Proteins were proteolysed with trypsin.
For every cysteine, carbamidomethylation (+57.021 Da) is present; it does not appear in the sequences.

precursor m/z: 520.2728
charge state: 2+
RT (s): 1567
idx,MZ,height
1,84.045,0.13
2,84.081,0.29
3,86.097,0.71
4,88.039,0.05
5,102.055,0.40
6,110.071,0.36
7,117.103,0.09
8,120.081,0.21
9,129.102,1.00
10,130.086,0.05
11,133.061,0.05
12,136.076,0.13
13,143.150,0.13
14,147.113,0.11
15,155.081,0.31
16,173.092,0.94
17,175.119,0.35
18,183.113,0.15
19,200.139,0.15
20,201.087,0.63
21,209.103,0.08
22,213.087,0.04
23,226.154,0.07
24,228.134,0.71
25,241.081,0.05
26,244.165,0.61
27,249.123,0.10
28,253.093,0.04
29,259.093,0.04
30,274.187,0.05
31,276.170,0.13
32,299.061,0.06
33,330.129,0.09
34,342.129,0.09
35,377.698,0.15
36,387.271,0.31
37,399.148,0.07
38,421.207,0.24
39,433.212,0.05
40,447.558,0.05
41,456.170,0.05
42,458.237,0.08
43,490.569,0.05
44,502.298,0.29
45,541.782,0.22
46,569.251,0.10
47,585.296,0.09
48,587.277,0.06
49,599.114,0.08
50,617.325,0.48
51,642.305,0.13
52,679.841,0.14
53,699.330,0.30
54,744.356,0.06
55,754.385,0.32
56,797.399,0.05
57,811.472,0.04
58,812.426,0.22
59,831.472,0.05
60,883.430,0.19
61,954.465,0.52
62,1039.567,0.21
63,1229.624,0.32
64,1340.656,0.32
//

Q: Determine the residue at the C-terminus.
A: Lysine, written K.

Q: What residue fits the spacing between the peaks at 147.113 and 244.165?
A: Observed difference: 97.052. Matching residue: proline (P). Residue mass: 97.053.

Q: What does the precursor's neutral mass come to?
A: 1038.531 Da, calculated as (m/z − 1.00728) × 2.

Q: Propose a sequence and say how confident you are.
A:
1. LNLGGPEDPK (confident)

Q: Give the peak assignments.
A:
m/z 129.102: y1-H2O
m/z 86.097: Imm-L/I
m/z 228.134: b2
m/z 244.165: y2
m/z 102.055: Imm-E
m/z 699.330: y7
m/z 84.081: Imm-K-NH3
m/z 200.139: a2
m/z 642.305: y6
m/z 84.045: Imm-E-H2O
m/z 147.113: y1
m/z 342.129: int. PED
m/z 399.148: int. GPED
m/z 226.154: y2-H2O
m/z 130.086: y1-NH3
m/z 88.039: Imm-D

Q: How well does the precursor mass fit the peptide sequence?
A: The calculated value is m/z 520.2746, and the resulting error is -3.4 ppm.